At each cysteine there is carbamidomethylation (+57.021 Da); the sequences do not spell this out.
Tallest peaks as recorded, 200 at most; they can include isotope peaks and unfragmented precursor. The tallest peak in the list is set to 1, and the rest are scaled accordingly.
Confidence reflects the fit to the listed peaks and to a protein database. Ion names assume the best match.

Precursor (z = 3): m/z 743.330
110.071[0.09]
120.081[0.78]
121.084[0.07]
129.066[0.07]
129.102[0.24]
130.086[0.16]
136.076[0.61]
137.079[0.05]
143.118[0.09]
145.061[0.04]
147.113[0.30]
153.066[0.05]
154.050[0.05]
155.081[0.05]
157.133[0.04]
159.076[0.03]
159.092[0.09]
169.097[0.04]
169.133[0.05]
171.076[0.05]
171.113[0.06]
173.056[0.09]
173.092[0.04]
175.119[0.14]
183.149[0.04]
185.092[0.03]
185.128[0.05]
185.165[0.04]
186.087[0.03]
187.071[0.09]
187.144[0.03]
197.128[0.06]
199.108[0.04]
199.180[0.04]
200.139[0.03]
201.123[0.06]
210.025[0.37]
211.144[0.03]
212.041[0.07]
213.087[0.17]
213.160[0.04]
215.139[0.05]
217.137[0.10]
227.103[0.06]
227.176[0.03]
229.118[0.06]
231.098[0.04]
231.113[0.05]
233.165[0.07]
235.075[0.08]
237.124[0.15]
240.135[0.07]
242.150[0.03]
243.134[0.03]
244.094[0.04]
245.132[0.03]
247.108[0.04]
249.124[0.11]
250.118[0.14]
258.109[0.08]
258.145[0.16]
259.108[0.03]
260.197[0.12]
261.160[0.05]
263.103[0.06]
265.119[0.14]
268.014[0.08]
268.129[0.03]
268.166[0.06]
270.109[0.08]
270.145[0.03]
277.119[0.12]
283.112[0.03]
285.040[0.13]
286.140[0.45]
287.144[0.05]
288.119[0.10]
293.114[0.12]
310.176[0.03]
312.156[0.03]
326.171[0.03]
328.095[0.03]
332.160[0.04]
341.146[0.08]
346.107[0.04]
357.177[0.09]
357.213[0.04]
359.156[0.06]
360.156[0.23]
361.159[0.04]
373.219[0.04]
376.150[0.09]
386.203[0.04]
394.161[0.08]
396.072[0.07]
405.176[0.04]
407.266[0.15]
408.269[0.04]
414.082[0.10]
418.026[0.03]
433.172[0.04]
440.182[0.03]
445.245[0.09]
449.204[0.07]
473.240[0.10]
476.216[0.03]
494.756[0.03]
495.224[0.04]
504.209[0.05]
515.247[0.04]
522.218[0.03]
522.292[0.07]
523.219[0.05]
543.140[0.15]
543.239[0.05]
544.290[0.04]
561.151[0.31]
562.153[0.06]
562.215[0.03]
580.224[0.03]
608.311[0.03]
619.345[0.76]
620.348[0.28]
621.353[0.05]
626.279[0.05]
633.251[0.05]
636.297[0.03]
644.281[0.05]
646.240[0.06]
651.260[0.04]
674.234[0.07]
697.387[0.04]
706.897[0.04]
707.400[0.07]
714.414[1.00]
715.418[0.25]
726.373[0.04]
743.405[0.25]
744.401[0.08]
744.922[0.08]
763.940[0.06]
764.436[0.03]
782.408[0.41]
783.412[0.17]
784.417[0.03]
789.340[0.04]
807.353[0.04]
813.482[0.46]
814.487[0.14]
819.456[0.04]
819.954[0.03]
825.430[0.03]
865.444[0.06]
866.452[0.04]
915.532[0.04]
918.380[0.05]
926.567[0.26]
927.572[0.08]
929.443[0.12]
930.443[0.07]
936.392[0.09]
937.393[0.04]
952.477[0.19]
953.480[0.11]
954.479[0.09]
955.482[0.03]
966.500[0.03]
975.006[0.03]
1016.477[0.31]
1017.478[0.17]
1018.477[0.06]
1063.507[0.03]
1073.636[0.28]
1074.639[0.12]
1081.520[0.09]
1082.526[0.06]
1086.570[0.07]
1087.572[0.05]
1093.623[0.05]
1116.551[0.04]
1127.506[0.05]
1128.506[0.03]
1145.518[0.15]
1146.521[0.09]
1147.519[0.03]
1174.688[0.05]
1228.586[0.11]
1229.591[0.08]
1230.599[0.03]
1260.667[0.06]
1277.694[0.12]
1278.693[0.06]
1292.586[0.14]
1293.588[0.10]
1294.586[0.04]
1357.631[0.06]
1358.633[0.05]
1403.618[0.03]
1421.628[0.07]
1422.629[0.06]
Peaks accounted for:
147.113,y1
260.197,y2
407.266,y3
522.292,y4
619.345,y5
310.176,y5²⁺
782.408,y6
929.443,y7
1016.477,y8
1145.518,y9
1292.586,y10
1421.628,y11
173.056,b2
286.140,b3
357.177,b4
543.239,b6
807.353,b8
936.392,b9
129.102,y1-H2O
130.086,y1-NH3
865.444,y7-CH4SO
952.477,y8-CH4SO
1081.520,y9-CH4SO
1127.506,y9-H2O
1228.586,y10-CH4SO
1357.631,y11-CH4SO
1403.618,y11-H2O
268.129,b3-H2O
626.279,b7-H2O
789.340,b8-H2O
918.380,b9-H2O
145.061,a2
258.145,a3
515.247,a6
242.150,internal-GIA
258.109,internal-AGE
270.109,internal-GET-H2O
288.119,internal-GET
359.156,internal-AGET
360.156,internal-PDF
376.150,internal-YPD
394.161,internal-ETY
440.182,internal-YEF
473.240,internal-PDFI
523.219,internal-YPDF
120.081,immonium F
136.076,immonium Y
121.084,immonium F+i
137.079,immonium Y+i
287.144,b3+i
361.159,internal-PDF+i
408.269,y3+i
620.348,y5+i
621.353,y5+2i
783.412,y6+i
784.417,y6+2i
866.452,y7-CH4SO+i
930.443,y7+i
937.393,b9+i
953.480,y8-CH4SO+i
954.479,y8-CH4SO+2i
955.482,y8-CH4SO+3i
1017.478,y8+i
1018.477,y8+2i
1082.526,y9-CH4SO+i
1128.506,y9-H2O+i
1146.521,y9+i
1147.519,y9+2i
1229.591,y10-CH4SO+i
1230.599,y10-CH4SO+2i
1293.588,y10+i
1294.586,y10+2i
1358.633,y11-CH4SO+i
1422.629,y11+i
Possible peptides:
  DGIAGETYEFESM(ox)YPDFIK | 0.99
Theoretical neutral mass: 2226.9667 Da | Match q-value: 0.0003 | Measured neutral mass: 2226.968 Da | Residues whose order the peaks leave open: D1-G2, G5-E6, T7-Y8

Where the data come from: Proteolytic enzyme: trypsin. Instrument = Orbitrap Exploris 480; fragmentation = HCD.